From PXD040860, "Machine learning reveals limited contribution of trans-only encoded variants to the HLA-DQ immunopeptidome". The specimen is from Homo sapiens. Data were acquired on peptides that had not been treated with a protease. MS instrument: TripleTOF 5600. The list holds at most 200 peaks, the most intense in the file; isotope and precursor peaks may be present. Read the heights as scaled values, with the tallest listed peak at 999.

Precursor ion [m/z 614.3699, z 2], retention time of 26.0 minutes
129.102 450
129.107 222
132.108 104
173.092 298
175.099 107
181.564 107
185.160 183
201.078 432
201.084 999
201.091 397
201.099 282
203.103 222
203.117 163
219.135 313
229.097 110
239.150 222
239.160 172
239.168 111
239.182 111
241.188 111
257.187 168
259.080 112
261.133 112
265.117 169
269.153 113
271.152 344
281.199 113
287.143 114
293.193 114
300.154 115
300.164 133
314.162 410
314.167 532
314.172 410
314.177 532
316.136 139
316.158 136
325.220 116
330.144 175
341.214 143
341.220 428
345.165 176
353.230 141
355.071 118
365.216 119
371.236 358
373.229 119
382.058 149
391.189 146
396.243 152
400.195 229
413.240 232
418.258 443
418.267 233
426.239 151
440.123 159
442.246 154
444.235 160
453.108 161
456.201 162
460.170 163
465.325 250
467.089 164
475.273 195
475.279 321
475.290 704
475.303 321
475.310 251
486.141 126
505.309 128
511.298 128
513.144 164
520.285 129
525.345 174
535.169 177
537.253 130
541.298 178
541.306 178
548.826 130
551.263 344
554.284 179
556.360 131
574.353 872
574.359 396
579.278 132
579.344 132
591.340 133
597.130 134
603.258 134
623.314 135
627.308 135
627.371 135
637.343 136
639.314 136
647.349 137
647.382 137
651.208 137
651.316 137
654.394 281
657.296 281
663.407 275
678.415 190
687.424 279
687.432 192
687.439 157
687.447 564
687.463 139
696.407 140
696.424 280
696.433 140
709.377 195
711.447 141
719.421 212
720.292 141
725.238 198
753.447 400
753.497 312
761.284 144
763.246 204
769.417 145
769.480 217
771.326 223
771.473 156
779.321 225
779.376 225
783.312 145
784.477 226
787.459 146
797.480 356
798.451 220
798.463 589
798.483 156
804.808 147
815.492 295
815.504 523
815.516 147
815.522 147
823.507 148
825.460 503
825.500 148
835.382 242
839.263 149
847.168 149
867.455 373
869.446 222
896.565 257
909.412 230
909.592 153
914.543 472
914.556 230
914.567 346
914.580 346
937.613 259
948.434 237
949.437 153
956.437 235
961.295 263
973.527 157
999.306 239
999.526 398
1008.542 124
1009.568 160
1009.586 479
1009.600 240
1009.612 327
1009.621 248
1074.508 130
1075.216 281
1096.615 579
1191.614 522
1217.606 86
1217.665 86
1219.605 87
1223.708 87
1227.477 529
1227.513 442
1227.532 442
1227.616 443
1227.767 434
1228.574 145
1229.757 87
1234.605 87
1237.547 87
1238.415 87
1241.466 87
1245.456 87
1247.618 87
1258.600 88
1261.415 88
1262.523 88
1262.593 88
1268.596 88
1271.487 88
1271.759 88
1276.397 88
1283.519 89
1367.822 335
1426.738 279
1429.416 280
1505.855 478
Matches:
  AEIVQLVGKASL (prob. 99%)
PTMs: none
Chemical formula: C55H98N14O17
Monoisotopic mass: 1226.7234 Da
Mass error: +1.5 ppm
Matched intensity: 21%
Bonds covered: 9 of 11
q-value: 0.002
From protein: V-type proton ATPase catalytic subunit A (ATP6V1A, P38606)
Protein positions: 490-501
Taxon: Homo sapiens
What each peak is: b2 at 201.08 | y6 at 574.35 | y5 at 475.29 | y8-NH3 at 798.46 | b11 at 1096.62 | y7 at 687.45 | y8 at 815.50 | int IVQ at 341.22 | b3 at 314.17 | b7 at 753.45 | y8-H2O at 797.48 | y9 at 914.57 | y2 at 219.14 | a2 at 173.09 | b6 at 654.39 | y9-H2O at 896.57 | y10-H2O at 1009.62 | b10 at 1009.60 | y4 at 418.27 | b4 at 413.24 | b5 at 541.30 | y8-H2O isotope at 798.48 | b11²⁺ at 548.83 | b10²⁺ at 505.31